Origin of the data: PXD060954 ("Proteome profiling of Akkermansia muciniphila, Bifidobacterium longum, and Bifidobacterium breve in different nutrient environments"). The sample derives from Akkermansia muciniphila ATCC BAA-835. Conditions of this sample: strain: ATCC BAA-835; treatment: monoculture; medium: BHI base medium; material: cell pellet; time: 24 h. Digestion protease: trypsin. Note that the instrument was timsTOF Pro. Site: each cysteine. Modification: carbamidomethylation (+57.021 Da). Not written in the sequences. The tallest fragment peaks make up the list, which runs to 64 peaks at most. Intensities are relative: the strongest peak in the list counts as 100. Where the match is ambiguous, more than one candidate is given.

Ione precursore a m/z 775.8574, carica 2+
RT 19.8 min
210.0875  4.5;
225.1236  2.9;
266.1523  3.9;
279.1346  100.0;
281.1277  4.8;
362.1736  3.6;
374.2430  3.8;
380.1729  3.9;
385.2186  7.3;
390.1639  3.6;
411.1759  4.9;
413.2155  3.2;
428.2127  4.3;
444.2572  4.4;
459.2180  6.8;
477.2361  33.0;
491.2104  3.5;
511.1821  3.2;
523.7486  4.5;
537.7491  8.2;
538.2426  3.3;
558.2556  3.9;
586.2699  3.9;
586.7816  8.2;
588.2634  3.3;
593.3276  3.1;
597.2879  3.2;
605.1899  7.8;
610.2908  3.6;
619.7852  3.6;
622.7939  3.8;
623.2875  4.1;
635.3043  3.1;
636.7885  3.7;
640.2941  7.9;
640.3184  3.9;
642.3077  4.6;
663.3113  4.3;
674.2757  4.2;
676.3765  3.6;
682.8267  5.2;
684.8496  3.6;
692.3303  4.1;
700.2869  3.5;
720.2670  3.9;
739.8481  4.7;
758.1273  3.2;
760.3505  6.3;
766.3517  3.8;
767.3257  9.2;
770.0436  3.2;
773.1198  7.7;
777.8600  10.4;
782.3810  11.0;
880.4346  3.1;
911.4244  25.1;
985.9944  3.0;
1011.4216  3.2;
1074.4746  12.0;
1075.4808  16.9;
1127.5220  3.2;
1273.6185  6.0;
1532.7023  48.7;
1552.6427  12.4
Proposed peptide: RLDSYFEYPTPY - confident
Molecular formula: C74H99N15O22
Error: -5.6 ppm
Protein: TonB-dependent receptor (Amuc_1684, B2UM58)
Location: 267-278
Observed mass: 1549.700 Da
Cleavage: one end was not made by the enzyme
Residues the ladder does not order: R1-D3, S4-Y5, P11-Y12
Assignments: 279.13 -> y2, 362.17 -> y3-18, 385.22 -> b3, 390.16 -> EYP internal, 459.22 -> y4-18, 477.24 -> y4, 491.21 -> EYPT internal, 537.75 -> b8(2+), 586.27 -> b9(2+), 635.30 -> b5, 636.79 -> b10(2+), 640.29 -> y5, 782.38 -> b6, 911.42 -> b7, 1074.47 -> b8